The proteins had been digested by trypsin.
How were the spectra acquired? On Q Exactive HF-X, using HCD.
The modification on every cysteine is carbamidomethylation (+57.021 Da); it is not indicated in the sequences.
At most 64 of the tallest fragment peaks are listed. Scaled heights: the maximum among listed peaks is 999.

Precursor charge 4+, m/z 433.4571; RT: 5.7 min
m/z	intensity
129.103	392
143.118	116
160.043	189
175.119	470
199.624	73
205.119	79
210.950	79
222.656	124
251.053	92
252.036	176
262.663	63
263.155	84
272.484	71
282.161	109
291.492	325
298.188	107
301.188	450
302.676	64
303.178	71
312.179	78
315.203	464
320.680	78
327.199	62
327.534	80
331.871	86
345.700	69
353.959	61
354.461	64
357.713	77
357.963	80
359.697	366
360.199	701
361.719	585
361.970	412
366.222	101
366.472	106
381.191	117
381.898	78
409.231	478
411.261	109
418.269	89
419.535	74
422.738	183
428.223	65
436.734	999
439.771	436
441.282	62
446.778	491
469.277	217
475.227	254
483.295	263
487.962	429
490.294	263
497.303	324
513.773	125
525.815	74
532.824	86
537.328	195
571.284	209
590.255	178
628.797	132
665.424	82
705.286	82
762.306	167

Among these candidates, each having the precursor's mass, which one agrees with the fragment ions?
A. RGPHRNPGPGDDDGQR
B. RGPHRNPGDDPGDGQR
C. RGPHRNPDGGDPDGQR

(A)

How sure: 99%
Fragment matches: 175.119 = y(1) | 272.484 = b(7)(3+) | 291.492 = b(8)(3+) | 302.676 = b(5)(2+) | 303.178 = y(2) | 359.697 = b(6)(2+) | 360.199 = y(3) | 381.191 = b(11)(3+) | 419.535 = b(12)(3+) | 428.223 = b(8)-NH3(2+) | 436.734 = b(8)(2+) | 475.227 = y(4) | 513.773 = b(10)(2+) | 571.284 = b(11)(2+) | 590.255 = y(5) | 628.797 = b(12)(2+) | 705.286 = y(6) | 762.306 = y(7)